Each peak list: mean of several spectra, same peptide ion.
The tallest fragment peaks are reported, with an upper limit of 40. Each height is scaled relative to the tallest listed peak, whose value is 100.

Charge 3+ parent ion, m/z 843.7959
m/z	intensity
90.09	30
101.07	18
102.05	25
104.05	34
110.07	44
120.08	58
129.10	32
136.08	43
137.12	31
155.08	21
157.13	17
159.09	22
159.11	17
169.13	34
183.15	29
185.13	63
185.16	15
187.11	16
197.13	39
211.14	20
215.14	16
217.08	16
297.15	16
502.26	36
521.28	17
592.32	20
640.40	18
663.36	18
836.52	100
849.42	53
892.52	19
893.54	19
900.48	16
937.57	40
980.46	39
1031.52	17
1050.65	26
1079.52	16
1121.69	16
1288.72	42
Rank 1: ALHQAAAGEMVLSEALTPVLAASLR[+10.0083] (prob. 0.99)
Modified residues: a heavy SILAC label on R25
Chemical formula: C104[13C]6H187N27[15N]4O34S
Backbone bonds with an ion: 12 of 24
Order taken from the database: A1-L2, H3-A5, G8-E9, L12-E14, P18-V19, L20-R25
Identified fragments: [(836.52, "y8"), (185.13, "b2"), (849.42, "b9"), (110.07, "imm. H"), (937.57, "y9"), (197.13, "int(PV)"), (980.46, "b10"), (104.05, "imm. M"), (169.13, "int(PV-CO)"), (1050.65, "y10"), (102.05, "imm. E"), (592.32, "b6"), (663.36, "b7"), (640.40, "y6"), (101.07, "imm. Q"), (157.13, "a2"), (521.28, "b5"), (215.14, "int(LT)"), (1079.52, "b11"), (1121.69, "y11"), (217.08, "int(SE)")]

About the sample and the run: The sample under study is from Escherichia coli. Fragmentation type: HCD.